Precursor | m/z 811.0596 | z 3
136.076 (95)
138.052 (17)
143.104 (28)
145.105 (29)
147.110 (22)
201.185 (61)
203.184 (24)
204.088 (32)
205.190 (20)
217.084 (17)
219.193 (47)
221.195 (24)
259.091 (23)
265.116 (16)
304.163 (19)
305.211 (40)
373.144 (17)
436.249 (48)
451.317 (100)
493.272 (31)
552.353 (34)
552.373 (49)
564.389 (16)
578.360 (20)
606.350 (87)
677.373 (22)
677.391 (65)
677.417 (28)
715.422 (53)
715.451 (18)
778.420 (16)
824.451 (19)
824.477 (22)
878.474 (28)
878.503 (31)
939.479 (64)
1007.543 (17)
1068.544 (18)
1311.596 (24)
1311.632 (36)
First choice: [iTRAQ8plex]-MGLAFDEQDLEYYTK[iTRAQ8plex] [99%]
Monoisotopic mass: 2430.2238 Da
Share of listed intensity explained: 58%
Peak annotations: [(451.317, "y1"), (136.076, "Y immonium"), (606.350, "b3"), (677.391, "b4"), (939.479, "b6"), (715.422, "y3"), (552.373, "y2"), (436.249, "b1"), (305.211, "whole tag"), (1311.632, "b9"), (493.272, "b2"), (878.503, "y4"), (824.477, "b5"), (578.360, "a3"), (1068.544, "b7"), (1007.543, "y5"), (265.116, "int. YT")]

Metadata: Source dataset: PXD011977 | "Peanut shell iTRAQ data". The sample was taken from Arachis hypogaea. The sample: run type: fraction series; material: shell; extract: high-pH reversed-phase peptide fraction; itraq channels: mixed treatment conditions. Proteolysis was carried out with trypsin. Data acquired on TripleTOF 5600.